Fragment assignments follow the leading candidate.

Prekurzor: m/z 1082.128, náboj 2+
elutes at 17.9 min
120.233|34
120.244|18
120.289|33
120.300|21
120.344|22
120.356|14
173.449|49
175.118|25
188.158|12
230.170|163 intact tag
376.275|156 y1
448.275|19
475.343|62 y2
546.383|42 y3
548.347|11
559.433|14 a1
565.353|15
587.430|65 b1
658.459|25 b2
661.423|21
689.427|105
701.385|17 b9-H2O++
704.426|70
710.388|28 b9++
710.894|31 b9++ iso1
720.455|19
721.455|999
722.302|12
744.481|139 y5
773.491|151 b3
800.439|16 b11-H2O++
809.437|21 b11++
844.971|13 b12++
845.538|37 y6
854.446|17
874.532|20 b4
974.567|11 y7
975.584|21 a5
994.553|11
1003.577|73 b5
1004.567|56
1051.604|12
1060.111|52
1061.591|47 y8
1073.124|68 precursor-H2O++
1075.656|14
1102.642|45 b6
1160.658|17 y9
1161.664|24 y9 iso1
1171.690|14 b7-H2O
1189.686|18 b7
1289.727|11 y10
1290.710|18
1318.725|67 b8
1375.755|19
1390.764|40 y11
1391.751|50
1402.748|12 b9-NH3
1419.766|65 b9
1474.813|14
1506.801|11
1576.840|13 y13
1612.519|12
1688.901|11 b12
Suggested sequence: (+229.16)-K(+229.16)ADTEVSETPTAVK(+229.16) 99%
PTMs: a TMT 6/10/11-plex tag on the N-terminus, a TMT 6/10/11-plex tag on K1 and a TMT 6/10/11-plex tag on K14
Formula: C86[13C]12H166N19[15N]3O31
Calculated monoisotopic mass: 2162.2403 Da
Explained intensity: 47%
Bond coverage: 12 of 13
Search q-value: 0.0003

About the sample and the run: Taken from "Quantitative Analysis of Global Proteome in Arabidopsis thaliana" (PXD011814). Material from Arabidopsis thaliana was analysed. The sample: material: seedling. Digest: trypsin. How were the spectra acquired? On Q Exactive, using HCD.